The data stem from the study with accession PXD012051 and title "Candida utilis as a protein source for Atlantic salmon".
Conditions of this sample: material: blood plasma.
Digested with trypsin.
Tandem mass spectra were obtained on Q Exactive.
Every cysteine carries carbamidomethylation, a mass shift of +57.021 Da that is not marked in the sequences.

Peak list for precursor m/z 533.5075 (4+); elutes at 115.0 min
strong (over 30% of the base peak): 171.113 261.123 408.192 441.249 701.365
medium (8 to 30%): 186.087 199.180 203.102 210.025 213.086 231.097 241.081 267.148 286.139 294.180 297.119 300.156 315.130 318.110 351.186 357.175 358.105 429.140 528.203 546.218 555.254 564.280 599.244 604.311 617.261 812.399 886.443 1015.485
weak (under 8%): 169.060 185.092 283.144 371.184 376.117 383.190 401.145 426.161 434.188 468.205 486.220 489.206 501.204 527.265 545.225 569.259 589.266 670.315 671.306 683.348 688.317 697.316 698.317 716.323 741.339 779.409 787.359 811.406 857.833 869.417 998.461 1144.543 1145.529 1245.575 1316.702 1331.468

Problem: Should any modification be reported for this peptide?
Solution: No, nothing to report.

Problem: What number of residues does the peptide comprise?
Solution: Residues: 19.

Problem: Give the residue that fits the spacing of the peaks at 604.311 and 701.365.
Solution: A gap of 97.054 fits proline (P), residue mass 97.053.

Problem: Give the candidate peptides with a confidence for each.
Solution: GLEMDAVAVTEEGQPYFFK
ID confidence: high

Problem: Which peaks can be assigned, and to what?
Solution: b2 (171.113), int GQ (186.087), int TE-CO (203.102), int TE-H2O (213.086), int TE (231.097), int PY (261.123), int DAV (286.139), y2 (294.180), int EGQ-H2O (297.119), b3 (300.156), int EGQ (315.130), int MDA (318.110), y5(2+) (351.186), int DAVA (357.175), int EMD-H2O (358.105), int EMD (376.117), int PYF (408.192), y3 (441.249), b5-H2O (528.203), b5 (546.218), a6 (589.266), b6-H2O (599.244), y4 (604.311), b6 (617.261), b7-H2O (698.317), y5 (701.365), b7 (716.323), b8 (787.359), y6-NH3 (812.399), y7-NH3 (869.417), b9 (886.443), y8-NH3 (998.461), y8 (1015.485), y9 (1144.543), b12 (1245.575)

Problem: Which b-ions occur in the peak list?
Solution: b2, b3, b5, b6, b7, b8, b9 and b12.

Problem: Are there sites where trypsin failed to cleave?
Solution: It has none.

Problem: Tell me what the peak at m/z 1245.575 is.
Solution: The annotation at m/z 1245.575 is b12, which stands for the first 12 residues (GLEMDAVAVTEE), charge 1+.

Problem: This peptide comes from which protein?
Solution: Hemopexin (hpxa, A0A1S3PQV6), residues 54 to 72.